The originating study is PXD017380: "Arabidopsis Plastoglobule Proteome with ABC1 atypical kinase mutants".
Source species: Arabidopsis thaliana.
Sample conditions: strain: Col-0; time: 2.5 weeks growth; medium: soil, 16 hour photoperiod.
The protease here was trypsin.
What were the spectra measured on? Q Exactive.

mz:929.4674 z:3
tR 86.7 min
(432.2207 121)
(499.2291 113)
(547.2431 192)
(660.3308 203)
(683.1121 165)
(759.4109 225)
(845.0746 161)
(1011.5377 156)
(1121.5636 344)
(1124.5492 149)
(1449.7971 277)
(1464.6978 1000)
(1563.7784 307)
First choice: TVWGNPANVANVVGGETFDVVLDNNGK (90%)
Mods: none
Molecular formula: C122H188N34O41
Precursor error: +4.8 ppm
Intensity explained: 58%
Cleavages seen: 6 of 26
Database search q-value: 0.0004
Neutral mass: 2785.380 Da
Order not shown by the fragments: T1-N11, G14-V21, N24-K27
Identified fragments: {"432.22": "y_4", "547.24": "y_5", "660.33": "y_6", "1124.55": "b_11", "1464.70": "y_14", "1563.78": "y_15"}